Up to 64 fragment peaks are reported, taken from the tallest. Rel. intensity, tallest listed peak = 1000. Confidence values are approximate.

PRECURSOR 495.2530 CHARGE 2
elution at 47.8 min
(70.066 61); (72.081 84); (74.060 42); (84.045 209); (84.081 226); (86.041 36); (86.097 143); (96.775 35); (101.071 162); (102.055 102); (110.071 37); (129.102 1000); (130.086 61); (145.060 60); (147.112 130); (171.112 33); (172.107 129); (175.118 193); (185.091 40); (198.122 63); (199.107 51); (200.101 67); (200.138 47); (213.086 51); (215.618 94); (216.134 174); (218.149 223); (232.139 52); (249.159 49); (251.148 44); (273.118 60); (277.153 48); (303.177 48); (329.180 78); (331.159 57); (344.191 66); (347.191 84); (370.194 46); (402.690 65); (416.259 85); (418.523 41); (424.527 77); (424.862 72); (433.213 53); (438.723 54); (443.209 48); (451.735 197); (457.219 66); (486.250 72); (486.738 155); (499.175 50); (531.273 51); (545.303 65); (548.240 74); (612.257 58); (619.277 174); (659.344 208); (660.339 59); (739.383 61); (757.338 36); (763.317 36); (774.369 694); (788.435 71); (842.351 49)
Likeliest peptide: SKDNELQR
Est. probability: 0.99
Elemental formula: C39H68N14O16
Calculated mass: 988.4938 Da
Cleavage: one end was not made by the enzyme
Residues whose order the peaks leave open: none
Peak assignments: 84.045 [imm(E-H2O)] | 84.081 [imm(K-NH3)] | 86.097 [imm(L/I)] | 101.071 [imm(Q)] | 102.055 [imm(E)] | 175.118 [y1] | 198.122 [b2-H2O] | 199.107 [b2-NH3] | 216.134 [b2] | 303.177 [y2] | 331.159 [b3] | 416.259 [y3] | 451.735 [y7²⁺] | 486.250 [precursor-H2O²⁺] | 486.738 [precursor-NH3²⁺] | 545.303 [y4] | 659.344 [y5] | 757.338 [y6-NH3] | 774.369 [y6]

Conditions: Sample conditions: organism: Synechococcus; treatment: cyanophage infection. Protein cleavage by trypsin. Run on Q Exactive, fragmented with HCD.